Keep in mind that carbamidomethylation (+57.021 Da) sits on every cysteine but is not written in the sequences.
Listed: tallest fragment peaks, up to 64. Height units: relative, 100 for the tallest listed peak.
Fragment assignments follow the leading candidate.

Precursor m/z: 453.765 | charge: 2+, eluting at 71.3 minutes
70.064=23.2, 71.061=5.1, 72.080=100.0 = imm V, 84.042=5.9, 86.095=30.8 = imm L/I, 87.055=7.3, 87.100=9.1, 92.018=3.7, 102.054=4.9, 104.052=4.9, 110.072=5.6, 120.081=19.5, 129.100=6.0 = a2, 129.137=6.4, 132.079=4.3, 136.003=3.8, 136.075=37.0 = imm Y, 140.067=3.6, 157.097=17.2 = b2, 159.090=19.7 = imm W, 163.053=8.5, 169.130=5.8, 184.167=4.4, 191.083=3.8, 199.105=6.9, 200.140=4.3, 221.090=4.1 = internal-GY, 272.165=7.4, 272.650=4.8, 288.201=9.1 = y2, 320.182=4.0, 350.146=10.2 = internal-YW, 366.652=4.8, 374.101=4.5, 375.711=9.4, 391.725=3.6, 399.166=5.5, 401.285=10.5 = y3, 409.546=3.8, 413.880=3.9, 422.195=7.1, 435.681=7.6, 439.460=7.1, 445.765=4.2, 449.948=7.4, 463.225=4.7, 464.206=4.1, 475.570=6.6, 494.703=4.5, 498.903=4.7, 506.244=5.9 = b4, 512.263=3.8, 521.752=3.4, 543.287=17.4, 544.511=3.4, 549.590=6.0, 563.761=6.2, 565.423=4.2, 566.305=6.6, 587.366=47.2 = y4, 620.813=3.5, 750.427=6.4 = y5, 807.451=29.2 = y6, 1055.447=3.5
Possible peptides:
1. VGYWILR - very strong
Modified residues: none
Elemental formula: C45H67N11O9
Monoisotopic mass: 905.5123 Da
Explained intensity: 52%
Precursor neutral mass: 905.515 Da

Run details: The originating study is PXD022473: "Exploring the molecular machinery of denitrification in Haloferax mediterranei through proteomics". The analysed material came from Haloferax mediterranei ATCC 33500. Sample conditions: strain: R-4 (ATCC 33500); material: membrane fraction (detergent micelles); genotype: wild type; treatment: anaerobic with 50 mM nitrate (denitrifying); time: 6 days anaerobic incubation; medium: 20% salt water with 0.5% yeast extract; extract: Triton X-100 solubilised membrane proteins; method: reversed-phase peptide LC, positive ESI QTOF, Auto MS/MS. Digestion of the proteins employed trypsin. Fragmentation was done with CID.